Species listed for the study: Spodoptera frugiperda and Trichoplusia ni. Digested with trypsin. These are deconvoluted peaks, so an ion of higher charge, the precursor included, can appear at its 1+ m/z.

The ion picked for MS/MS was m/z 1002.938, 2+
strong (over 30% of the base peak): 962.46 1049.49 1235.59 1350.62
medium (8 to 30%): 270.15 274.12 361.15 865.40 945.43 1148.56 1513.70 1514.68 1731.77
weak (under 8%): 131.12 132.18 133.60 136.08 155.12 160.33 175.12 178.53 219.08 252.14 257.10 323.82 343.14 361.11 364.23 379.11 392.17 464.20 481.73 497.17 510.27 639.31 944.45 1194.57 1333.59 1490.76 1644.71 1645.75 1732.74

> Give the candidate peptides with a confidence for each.
1. LC[Carbamidomethyl]SMYDSVSPPEESTFR: 0.99

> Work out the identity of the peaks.
imm Y 136.08; y(1) 175.12; int(SM) 219.08; b(2) 274.12; b(3)-H2O 343.14; b(3) 361.15; int(C[Carbamidomethyl]SM) 379.11; y(8)^2 481.73; int(SMYD) 497.17; y(4) 510.27; y(5) 639.31; y(7) 865.40; y(8)-H2O 944.45; y(8)-NH3 945.43; y(8) 962.46; y(9) 1049.49; y(10) 1148.56; y(11) 1235.59; y(12)-NH3 1333.59; y(12) 1350.62; y(14) 1644.71; y(15) 1731.77

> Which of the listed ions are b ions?
b2 and b3.

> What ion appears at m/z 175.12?
You are looking at y(1) at m/z 175.12, which corresponds to the last residue (R), charge 1+.

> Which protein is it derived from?
SFRICE_001399 (SFRICE_001399, A0A2H1V4X7, Spodoptera frugiperda), residues 298 to 314 (not unique: other genes encoding it, 2).